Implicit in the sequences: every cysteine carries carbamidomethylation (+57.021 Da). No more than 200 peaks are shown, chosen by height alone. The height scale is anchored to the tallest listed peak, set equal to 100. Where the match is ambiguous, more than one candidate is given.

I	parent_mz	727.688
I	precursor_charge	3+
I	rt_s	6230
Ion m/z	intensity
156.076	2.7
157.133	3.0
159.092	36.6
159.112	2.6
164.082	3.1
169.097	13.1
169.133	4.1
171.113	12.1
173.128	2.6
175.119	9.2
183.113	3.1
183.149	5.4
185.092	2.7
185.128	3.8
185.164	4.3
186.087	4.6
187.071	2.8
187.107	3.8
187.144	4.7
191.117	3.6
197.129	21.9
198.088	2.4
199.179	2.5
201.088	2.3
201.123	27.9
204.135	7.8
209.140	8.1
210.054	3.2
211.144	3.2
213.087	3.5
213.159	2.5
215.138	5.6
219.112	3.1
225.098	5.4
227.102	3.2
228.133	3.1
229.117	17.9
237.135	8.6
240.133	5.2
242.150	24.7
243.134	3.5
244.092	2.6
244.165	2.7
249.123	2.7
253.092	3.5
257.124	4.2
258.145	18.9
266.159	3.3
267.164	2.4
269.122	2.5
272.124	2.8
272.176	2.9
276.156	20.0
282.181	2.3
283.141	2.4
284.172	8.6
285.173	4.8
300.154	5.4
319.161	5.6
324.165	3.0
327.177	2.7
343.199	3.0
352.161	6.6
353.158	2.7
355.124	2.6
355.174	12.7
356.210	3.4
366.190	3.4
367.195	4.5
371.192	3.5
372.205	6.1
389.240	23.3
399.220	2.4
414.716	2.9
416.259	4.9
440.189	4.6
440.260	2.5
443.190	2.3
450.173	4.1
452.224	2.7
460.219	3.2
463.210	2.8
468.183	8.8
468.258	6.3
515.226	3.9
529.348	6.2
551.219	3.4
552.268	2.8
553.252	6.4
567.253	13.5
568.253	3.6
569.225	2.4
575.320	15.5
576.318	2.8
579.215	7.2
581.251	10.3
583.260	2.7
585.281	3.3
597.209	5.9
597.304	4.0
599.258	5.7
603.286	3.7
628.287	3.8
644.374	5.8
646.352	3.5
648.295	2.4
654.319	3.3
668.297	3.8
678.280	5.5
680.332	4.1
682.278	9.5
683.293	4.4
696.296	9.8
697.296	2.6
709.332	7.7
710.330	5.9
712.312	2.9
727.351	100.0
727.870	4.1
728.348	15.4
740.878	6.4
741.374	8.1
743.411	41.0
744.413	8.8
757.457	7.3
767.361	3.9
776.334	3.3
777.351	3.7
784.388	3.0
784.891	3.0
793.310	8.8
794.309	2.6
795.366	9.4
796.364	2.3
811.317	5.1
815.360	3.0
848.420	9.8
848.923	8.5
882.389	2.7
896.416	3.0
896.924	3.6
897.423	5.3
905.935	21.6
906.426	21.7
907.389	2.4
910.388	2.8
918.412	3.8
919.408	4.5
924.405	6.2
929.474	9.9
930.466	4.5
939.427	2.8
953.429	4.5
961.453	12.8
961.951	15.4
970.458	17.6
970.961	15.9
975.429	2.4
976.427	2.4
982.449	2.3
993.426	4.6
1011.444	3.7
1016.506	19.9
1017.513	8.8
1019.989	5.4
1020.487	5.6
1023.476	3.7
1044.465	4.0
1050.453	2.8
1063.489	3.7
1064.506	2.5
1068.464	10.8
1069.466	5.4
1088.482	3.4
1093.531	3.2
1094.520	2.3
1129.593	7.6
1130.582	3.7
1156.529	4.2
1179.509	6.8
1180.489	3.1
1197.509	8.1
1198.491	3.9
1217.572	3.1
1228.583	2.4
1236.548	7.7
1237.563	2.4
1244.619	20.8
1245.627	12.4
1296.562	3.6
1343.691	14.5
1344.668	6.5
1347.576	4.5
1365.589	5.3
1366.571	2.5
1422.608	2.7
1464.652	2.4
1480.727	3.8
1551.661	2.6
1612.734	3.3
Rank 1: AAVEN[+0.9840]GASHVDISGEPAWIEK [firm]
Modifications: deamidation on N5
Elemental formula: C95H145N25O34
Explained intensity: 46%
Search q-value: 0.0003
Taxon: Caenorhabditis elegans
Neutral mass: 2180.042 Da
Stretches of unproven order: G6-A7, G14-E15, E20-K21
Explained peaks:
- imm W, 159.09
- int(PA), 169.10
- int(AV), 171.11
- int(IS-CO), 173.13
- int(IS-H2O), 183.11
- int(GE), 187.07
- int(IS), 201.12
- int(HV-CO), 209.14
- int(IE-CO), 215.14
- int(SH), 225.10
- int(EP), 227.10
- int(VE), 229.12
- int(HV), 237.14
- b3, 242.15
- int(IE), 243.13
- int(N[+0.9840]GA), 244.09
- y2-H2O, 258.15
- y2, 276.16
- int(AVE), 300.15
- int(SHV), 324.17
- a4, 343.20
- int(HVD), 352.16
- int(GASH), 353.16
- int(PAW), 355.17
- b4, 371.19
- y6²⁺, 372.21
- y3, 389.24
- b10-H2O²⁺, 460.22
- int(PAWI), 468.26
- y4, 575.32
- y4+i, 576.32
- int(PAWIE), 597.30
- y5, 646.35
- y19³⁺, 680.33
- y13²⁺, 740.88
- y13²⁺+i, 741.37
- y6, 743.41
- y6+i, 744.41
- y14²⁺, 784.39
- y14²⁺+i, 784.89
- b17-NH3²⁺, 795.37
- y16²⁺, 848.42
- y16²⁺+i, 848.92
- y17-NH3²⁺, 897.42
- y17²⁺, 905.94
- y8, 929.47
- y18-H2O²⁺, 961.45
- y18-H2O²⁺+i, 961.95
- y18²⁺, 970.46
- y18²⁺+i, 970.96
- y9, 1016.51
- y9+i, 1017.51
- y19²⁺, 1019.99
- y19²⁺+i, 1020.49
- y10, 1129.59
- y11, 1244.62
- y11+i, 1245.63
- y12, 1343.69

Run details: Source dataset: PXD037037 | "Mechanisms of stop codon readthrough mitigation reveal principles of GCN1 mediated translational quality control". Organisms in this study: Caenorhabditis elegans and Homo sapiens. Protease: trypsin. Acquired on Q Exactive HF with HCD.